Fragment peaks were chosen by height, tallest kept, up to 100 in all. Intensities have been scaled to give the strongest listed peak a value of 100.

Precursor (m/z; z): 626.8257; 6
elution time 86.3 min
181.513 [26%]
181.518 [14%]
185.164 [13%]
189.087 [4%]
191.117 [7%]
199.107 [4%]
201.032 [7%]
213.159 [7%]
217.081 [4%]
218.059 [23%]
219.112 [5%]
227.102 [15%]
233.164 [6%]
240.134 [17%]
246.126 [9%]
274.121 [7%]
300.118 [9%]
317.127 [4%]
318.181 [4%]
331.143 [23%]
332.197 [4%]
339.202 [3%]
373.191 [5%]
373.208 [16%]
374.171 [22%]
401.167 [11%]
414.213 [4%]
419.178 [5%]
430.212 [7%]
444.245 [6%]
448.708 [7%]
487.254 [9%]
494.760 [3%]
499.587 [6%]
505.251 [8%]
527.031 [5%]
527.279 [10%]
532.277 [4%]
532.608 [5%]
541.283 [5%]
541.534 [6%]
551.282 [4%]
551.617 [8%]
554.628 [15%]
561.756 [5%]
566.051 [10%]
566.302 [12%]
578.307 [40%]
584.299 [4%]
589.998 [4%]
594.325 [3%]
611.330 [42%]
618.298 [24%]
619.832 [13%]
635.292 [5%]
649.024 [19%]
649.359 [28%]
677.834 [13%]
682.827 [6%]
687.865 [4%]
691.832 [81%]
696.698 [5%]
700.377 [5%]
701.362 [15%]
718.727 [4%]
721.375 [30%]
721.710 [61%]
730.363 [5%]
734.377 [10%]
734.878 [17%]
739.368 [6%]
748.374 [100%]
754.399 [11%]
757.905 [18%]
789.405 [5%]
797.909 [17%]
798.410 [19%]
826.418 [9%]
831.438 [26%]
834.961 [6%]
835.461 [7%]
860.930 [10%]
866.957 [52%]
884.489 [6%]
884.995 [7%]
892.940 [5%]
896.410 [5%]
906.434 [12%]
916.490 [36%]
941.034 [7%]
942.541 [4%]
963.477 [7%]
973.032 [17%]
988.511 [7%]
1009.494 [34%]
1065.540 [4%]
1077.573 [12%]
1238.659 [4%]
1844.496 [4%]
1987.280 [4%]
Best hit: DTTTPKHDIPEFLVGC[+57.0215]LVAFLYHLTM[+15.9949]KPAAPEK - very strong
PTMs: carbamidomethylation on C16 and oxidation on M26
Precursor mass error: +0.1 ppm
Cleavages seen: 19 of 32
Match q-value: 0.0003
Measured neutral mass: 3754.911 Da
Fragment annotation:
mz,ion
748.374,b13^2
691.832,b12^2
721.710,y19^3 13C
866.957,y15^2
611.330,y16^3
578.307,y15^3
916.490,y16^2
1009.494,b9
721.375,y19^3
649.359,y17^3 13C
831.438,y14^2
618.298,b11^2
331.143,int(GC[+57.0215]L)
218.059,int(GC[+57.0215])
374.171,int(PEF)
798.410,b14^2 13C
649.024,y17^3
757.905,y13^2
240.134,int(PAA)
973.032,y17^2
797.909,b14^2
373.208,y3
554.628,y14^3
227.102,int(PE)
701.362,y12^2
185.164,int(LV-CO)
619.832,y11^2
906.434,b16^2
754.399,y20^3
401.167,b4-H2O
246.126,int(C[+57.0215]L-CO)
300.118,b3-H2O
826.418,b15^2
487.254,int(IPEF)
551.617,b15^3 13C
505.251,b9^2
941.034,y17-CH4SO^2
884.995,y16-CH4SO^2 13C
430.212,int(LVGC[+57.0215])
835.461,y15-CH4SO^2 13C
448.708,b8^2
274.121,int(C[+57.0215]L)
191.117,int(AF-CO)
988.511,y9
213.159,int(LV)
739.368,b13-H2O^2
884.489,y16-CH4SO^2
444.245,y4
682.827,b12-H2O^2
834.961,y15-CH4SO^2
373.191,int(C[+57.0215]LV)
896.410,b8
532.608,b14^3 13C
219.112,int(AF)
419.178,b4
189.087,a2
1238.659,y11
551.282,b15^3
199.107,int(TP)
532.277,b14^3
217.081,b2
414.213,int(LYH)
318.181,int(VAF)
332.197,int(AFL)
317.127,int(VGC[+57.0215])
594.325,y6-H2O
494.760,y9^2

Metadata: Sample organism: Chlamydomonas reinhardtii. Recorded for this sample: strain: CC-4422 (dhc1b-3, mt+); genotype: dhc1b-3 temperature-sensitive dynein-2 heavy chain mutant; material: cilia; treatment: 34 °C for 10 hours, in situ DSSO cross-linking; medium: Tris-acetate-phosphate (TAP); extract: DSSO cross-linked peptides, size exclusion chromatography fraction; fraction: SEC B2. Proteins were digested with trypsin. Instrument of acquisition: Orbitrap Eclipse.